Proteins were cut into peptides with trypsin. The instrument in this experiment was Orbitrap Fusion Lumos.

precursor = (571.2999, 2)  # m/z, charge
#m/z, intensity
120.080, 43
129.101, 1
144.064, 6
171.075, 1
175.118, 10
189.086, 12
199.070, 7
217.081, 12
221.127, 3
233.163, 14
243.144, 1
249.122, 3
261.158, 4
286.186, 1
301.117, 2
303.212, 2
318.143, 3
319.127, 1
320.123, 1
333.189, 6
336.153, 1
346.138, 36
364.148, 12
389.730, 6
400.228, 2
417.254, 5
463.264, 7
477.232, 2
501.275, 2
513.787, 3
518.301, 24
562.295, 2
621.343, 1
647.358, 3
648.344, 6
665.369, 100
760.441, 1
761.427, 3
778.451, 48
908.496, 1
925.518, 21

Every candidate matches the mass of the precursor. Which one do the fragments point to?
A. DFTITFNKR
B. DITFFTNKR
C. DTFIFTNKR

DTFIFTNKR, candidate C. In terms of matched b and y ions, the counts are 10 for A, 8 for B and 14 for C.

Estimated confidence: 0.99
Peak labels: 665.369 = y5, 778.451 = y6, 120.080 = Imm-F, 346.138 = b3-H2O, 518.301 = y4, 925.518 = y7, 233.163 = int(FI-CO), 189.086 = a2, 217.081 = b2, 364.148 = b3, 175.118 = y1, 463.264 = y7++, 199.070 = b2-H2O, 333.189 = y5++, 648.344 = y5-NH3, 389.730 = y6++, 417.254 = y3, 261.158 = int(FI), 761.427 = y6-NH3, 221.127 = int(TF-CO), 647.358 = y5-H2O, 249.122 = int(TF), 513.787 = y8++, 303.212 = y2, 477.232 = b4, 501.275 = y4-NH3, 400.228 = y3-NH3, 562.295 = parent-H2O++, 336.153 = a3, 760.441 = y6-H2O, 243.144 = int(NK), 286.186 = y2-NH3, 908.496 = y7-NH3